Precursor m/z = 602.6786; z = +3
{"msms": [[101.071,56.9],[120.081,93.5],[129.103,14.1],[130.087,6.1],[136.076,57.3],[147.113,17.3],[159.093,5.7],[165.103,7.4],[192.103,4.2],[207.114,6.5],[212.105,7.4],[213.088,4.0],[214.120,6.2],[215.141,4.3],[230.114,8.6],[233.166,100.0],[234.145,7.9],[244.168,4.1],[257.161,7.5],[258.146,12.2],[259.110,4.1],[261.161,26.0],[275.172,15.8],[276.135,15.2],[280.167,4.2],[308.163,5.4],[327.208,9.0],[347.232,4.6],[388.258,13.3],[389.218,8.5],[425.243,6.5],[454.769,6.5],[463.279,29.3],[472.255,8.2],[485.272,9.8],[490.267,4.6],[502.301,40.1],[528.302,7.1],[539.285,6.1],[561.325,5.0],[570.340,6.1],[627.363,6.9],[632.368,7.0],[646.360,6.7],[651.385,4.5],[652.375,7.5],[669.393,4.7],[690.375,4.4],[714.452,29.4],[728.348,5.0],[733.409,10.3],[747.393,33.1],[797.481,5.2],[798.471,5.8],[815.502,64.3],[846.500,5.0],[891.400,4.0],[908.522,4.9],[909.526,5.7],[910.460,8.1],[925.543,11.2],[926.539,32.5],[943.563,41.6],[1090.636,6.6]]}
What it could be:
* KEQLFVSQLTSITSPK | likely, 65%
Peaks accounted for: y1+ 147.113; y2+ 244.168; y6+ 632.368; y7+ 733.409; y8+ 846.500; b2+ 258.146; b5+ 646.360; y1-H2O+ 129.103; y1-NH3+ 130.087; y5-NH3+ 528.302; b8-NH3++ 472.255; imm Q 101.071; imm F 120.081

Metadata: Species of origin: Saccharomyces cerevisiae. Conditions of this sample: material: mitochondria; genotype: wild type; method: Orbitrap Exploris 480, DDA positive mode. Digestion was done with trypsin. Fragmentation = HCD.